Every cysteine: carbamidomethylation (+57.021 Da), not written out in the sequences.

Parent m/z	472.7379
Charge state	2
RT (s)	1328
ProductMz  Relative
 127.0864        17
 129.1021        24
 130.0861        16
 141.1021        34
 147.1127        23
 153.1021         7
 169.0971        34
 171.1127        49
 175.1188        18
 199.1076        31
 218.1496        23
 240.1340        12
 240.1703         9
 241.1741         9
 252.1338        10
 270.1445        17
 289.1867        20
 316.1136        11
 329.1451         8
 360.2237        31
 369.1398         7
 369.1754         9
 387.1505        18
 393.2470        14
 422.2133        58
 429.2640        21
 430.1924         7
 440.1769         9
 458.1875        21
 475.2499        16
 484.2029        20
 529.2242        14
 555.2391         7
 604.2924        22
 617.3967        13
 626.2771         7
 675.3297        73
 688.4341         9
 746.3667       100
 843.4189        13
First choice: TPAAEDAAAK
How sure: high
Modifications: none; Precursor mass error: +0.2 ppm; From protein: Neuromodulin (GAP43, P17677); Location: 181-190; Measured neutral mass: 943.461 Da; Residues whose order the peaks leave open: none
What each peak is:
- 746.3667: y8
- 675.3297: y7
- 422.2133: y9++
- 171.1127: a2
- 169.0971: internal PA
- 141.1021: internal PA-CO
- 199.1076: b2
- 360.2237: y4
- 129.1021: y1-H2O
- 147.1127: y1
- 218.1496: y2
- 604.2924: y6
- 289.1867: y3
- 484.2029: internal PAAED
- 387.1505: internal AAED
- 270.1445: b3
- 475.2499: y5
- 130.0861: y1-NH3
- 843.4189: y9
- 240.1340: internal PAA
- 316.1136: internal AED
- 252.1338: b3-H2O
- 369.1754: internal PAAE
- 329.1451: internal DAAA
- 555.2391: internal PAAEDA

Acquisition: The sample was taken from Homo sapiens. Experimental condition: clinical group: histologically normal; time: fetal; material: brain; extract: basic reversed-phase peptide fractionation; method: basic reversed-phase fractionation, LTQ Orbitrap Elite; fraction: 16. Peptides were fragmented with HCD.